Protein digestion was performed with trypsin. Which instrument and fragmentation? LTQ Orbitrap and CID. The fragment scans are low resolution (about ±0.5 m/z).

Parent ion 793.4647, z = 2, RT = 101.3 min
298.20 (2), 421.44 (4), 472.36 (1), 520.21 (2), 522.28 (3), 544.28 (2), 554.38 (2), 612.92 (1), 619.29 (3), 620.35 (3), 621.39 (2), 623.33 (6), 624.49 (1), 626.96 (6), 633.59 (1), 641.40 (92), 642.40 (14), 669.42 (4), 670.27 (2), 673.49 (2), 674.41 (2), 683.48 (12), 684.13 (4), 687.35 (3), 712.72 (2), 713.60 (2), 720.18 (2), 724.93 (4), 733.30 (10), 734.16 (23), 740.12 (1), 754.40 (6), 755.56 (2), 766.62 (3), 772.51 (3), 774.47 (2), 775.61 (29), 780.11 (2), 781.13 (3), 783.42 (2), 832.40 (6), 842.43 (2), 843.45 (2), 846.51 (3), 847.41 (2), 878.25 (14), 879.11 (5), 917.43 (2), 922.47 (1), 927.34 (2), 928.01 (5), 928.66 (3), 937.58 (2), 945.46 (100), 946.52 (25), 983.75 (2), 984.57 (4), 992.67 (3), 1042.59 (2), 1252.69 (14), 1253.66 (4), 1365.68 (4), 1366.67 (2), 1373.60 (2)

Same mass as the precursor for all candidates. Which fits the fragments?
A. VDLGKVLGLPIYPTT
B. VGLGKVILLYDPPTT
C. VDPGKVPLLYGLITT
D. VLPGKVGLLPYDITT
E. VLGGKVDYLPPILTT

Choice E (VLGGKVDYLPPILTT).

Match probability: 98%
Labelled peaks: 544.28 [y5] | 641.40 [y6] | 754.40 [y7] | 687.35 [y13++] | 669.42 [b7] | 832.40 [b8] | 945.46 [b9] | 1042.59 [b10] | 1252.69 [b12] | 1365.68 [b13] | 683.48 [b13++] | 734.16 [b14++] | 623.33 [y6-H2O] | 624.49 [y6-H2O 13C] | 642.40 [y6 13C] | 670.27 [b7 13C] | 755.56 [y7 13C] | 946.52 [b9 13C] | 1253.66 [b12 13C] | 1366.67 [b13 13C]